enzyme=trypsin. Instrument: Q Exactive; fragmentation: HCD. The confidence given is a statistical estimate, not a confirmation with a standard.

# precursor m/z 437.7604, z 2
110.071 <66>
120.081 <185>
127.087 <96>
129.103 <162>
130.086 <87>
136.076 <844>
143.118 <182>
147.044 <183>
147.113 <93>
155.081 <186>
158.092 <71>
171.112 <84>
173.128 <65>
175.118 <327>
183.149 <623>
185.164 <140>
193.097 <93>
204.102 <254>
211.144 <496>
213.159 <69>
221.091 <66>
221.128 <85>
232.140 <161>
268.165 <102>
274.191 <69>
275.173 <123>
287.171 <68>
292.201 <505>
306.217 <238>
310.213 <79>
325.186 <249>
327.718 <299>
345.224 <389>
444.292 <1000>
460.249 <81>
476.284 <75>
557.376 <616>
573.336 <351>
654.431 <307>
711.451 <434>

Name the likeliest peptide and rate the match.
YGPLVIGR (almost certain)

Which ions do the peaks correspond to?
int. GP-CO (127.087), immonium Y (136.076), int. IG-CO (143.118), int. GP (155.081), y1-NH3 (158.092), int. IG (171.112), y1 (175.118), int. PL-CO (183.149), int. LV-CO (185.164), a2 (193.097), int. PL (211.144), int. LV (213.159), b2 (221.091), y2 (232.140), int. GPL (268.165), int. PLV (310.213), y6++ (327.718), y3 (345.224), y4 (444.292), y5 (557.376), y6 (654.431), y7 (711.451)

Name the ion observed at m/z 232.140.
mz=232.140; ion=y2; description=the last 2 residues (GR), charge 1+